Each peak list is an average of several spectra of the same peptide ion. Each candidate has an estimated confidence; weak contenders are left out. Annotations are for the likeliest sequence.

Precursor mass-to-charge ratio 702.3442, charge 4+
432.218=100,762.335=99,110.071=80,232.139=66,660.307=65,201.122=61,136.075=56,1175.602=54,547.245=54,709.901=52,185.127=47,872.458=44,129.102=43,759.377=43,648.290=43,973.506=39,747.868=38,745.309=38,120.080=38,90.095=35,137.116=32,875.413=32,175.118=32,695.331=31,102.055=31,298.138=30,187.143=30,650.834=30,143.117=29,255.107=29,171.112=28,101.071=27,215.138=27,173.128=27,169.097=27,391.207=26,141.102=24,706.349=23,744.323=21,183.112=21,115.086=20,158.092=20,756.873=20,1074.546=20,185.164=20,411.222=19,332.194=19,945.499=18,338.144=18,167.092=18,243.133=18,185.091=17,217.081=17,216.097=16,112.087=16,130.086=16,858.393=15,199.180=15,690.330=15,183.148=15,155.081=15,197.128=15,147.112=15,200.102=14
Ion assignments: 175.118 [y1 +R], 232.139 [y2 +G], 432.218 [y4 +AE], 547.245 [y5 +D], 648.290 [y6 +T], 762.335 [y7 +N], 875.413 [y8 +L], 158.092 [y1-NH3], 744.323 [y7-H2O], 745.309 [y7-NH3], 858.393 [y8-NH3], 101.071 [imm(Q)], 102.055 [imm(E)], 112.087 [imm(R-NH3)], 136.075 [imm(Y)]
Ranking:
- AYR[Label:13C(6)15N(4)]PGDVLTTM[Oxidation]SGQTVEVLNTDAEGR | very likely, 90%
Matched intensity: 32%; Backbone bonds with an ion: 7 of 25; Taxon: Escherichia coli; Order not shown by the fragments: A1-V18, A23-E24

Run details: Sample species: Escherichia coli. Note that fragmentation was by HCD.